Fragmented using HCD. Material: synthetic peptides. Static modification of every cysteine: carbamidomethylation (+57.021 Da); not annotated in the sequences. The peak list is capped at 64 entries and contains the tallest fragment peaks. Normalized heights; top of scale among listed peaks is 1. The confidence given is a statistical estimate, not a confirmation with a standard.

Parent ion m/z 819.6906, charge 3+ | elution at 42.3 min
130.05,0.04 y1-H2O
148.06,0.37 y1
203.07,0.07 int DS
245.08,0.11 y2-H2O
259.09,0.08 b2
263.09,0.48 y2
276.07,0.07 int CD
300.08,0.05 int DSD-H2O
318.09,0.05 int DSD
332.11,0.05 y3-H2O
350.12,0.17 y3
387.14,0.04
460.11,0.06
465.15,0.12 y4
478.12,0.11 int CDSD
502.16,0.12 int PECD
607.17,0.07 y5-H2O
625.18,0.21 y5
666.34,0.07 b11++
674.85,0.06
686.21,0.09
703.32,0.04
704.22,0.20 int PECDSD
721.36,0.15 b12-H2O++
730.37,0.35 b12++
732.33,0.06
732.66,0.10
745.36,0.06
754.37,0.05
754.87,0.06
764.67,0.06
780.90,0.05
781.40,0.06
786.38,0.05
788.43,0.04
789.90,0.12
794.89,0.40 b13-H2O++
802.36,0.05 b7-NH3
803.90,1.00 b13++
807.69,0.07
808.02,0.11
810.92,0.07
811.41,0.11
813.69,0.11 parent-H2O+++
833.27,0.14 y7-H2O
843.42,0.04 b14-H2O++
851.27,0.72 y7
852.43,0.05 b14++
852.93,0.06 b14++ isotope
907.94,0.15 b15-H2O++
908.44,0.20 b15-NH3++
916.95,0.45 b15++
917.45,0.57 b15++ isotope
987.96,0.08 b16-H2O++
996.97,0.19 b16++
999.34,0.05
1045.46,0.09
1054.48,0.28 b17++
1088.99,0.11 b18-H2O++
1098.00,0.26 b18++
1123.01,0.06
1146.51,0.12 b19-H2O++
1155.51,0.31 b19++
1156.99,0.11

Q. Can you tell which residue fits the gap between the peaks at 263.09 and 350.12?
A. The spacing comes out at 87.03. That corresponds to serine (S), residue mass 87.03.

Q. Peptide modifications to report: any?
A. No, none to report.

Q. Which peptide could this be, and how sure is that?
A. EEIDKFGIHVYQFPECDSDE
Certainty: almost certain

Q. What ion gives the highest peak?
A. For m/z 803.90, the assignment is b13++: the first 13 residues (EEIDKFGIHVYQF), charge 2+.